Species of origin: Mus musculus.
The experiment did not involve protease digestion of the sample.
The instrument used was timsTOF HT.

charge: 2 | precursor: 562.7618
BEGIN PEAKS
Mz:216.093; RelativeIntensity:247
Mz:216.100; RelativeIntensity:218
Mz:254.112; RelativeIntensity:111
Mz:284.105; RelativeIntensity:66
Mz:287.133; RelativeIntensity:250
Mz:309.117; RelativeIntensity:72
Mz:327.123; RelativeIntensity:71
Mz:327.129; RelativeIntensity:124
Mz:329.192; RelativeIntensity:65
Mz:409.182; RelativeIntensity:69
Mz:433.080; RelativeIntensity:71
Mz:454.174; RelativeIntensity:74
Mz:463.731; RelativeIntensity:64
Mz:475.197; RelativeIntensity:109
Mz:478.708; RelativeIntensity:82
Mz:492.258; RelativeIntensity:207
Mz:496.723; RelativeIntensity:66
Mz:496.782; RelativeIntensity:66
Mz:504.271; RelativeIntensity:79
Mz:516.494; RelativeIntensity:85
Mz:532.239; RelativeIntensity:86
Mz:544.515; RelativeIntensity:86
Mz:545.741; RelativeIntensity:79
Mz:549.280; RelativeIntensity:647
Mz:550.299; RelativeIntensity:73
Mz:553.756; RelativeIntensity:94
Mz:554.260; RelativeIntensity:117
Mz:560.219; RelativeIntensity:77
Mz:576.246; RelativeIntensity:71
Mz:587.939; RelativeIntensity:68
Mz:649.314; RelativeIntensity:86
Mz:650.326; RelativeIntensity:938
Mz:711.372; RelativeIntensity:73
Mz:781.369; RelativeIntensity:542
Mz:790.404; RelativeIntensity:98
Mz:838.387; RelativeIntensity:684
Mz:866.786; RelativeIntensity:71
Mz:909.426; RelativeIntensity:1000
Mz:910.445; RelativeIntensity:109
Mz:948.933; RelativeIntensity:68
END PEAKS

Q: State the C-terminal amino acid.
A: The residue is proline (P).

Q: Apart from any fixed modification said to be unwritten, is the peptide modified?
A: None to report.

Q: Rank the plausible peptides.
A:
1. SQAGMTGYGRP [confident, 99%]

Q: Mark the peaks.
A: 216.10: b(2) | 287.13: b(3) | 327.13: b(4)-NH3 | 329.19: y(3) | 475.20: b(5) | 492.26: y(4) | 496.72: b(10)-NH3++ | 549.28: y(5) | 553.76: prec-H2O++ | 554.26: prec-H2O++ isotope | 576.25: b(6) | 650.33: y(6) | 781.37: y(7) | 838.39: y(8) | 909.43: y(9)